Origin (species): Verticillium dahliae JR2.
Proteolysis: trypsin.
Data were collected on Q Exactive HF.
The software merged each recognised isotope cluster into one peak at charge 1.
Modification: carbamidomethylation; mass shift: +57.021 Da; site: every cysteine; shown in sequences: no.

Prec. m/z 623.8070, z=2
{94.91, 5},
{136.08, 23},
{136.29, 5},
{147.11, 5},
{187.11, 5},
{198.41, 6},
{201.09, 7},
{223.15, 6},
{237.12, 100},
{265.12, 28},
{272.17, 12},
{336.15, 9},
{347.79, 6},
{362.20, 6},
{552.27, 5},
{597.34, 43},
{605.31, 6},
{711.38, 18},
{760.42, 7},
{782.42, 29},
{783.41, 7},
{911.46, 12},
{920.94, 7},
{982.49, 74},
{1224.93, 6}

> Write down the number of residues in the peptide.
11 residues in total.

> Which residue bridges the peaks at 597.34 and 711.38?
The gap amounts to 114.04; the matching residue is asparagine (N) at residue mass 114.04.

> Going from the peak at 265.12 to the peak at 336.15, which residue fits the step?
The spacing comes out at 71.03. That corresponds to alanine (A), residue mass 71.04.

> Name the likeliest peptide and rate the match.
TYAEANPEVPR (0.99)

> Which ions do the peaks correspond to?
136.08 imm(Y)
201.09 internal-AE
237.12 a2
265.12 b2
272.17 y2
336.15 b3
597.34 y5
711.38 y6
782.42 y7
911.46 y8
982.49 y9

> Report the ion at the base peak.
The ion observed at m/z 237.12 is a2. It represents the first 2 residues (TY), charge 1+, minus CO.